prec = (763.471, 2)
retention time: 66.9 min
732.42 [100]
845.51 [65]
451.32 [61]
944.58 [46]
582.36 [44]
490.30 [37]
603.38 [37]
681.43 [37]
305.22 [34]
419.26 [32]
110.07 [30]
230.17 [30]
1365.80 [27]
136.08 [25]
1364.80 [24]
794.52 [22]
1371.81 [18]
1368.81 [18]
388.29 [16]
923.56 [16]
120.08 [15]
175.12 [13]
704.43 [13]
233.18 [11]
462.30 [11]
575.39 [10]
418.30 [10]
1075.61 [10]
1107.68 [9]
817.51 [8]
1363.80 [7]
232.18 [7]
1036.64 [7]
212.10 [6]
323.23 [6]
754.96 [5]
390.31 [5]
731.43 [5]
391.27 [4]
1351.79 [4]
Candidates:
1. (tmtpro)-NALEIVMK(tmtpro) [0.99]
Molecular formula: C56[13C]14H122N12[15N]4O18S
Matched intensity: 69%
Precursor neutral mass: 1524.927 Da
Order taken from the database: none
Fragment assignments:
732.42 [100] "b4"
845.51 [65] "b5"
451.32 [61] "y1"
944.58 [46] "b6"
582.36 [44] "y2"
490.30 [37] "b2"
603.38 [37] "b3"
681.43 [37] "y3"
305.22 [34] "intact tag"
419.26 [32] "b1"
110.07 [30] "?"
230.17 [30] "?"
1365.80 [27] "?"
136.08 [25] "?"
1364.80 [24] "?"
794.52 [22] "y4"
1371.81 [18] "?"
1368.81 [18] "?"
388.29 [16] "?"
923.56 [16] "y5"
120.08 [15] "?"
175.12 [13] "?"
704.43 [13] "a4"
233.18 [11] "?"
462.30 [11] "a2"
575.39 [10] "a3"
418.30 [10] "?"
1075.61 [10] "b7"
1107.68 [9] "y7"
817.51 [8] "a5"
1363.80 [7] "?"
232.18 [7] "?"
1036.64 [7] "y6"
212.10 [6] "?"
323.23 [6] "?"
754.96 [5] "p-NH3++"
390.31 [5] "?"
731.43 [5] "?"
391.27 [4] "a1"
1351.79 [4] "?"

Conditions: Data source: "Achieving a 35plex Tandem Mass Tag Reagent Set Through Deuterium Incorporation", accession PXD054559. Material from Homo sapiens was analysed. The sample was digested using trypsin. The technique used to fragment the peptides was HCD.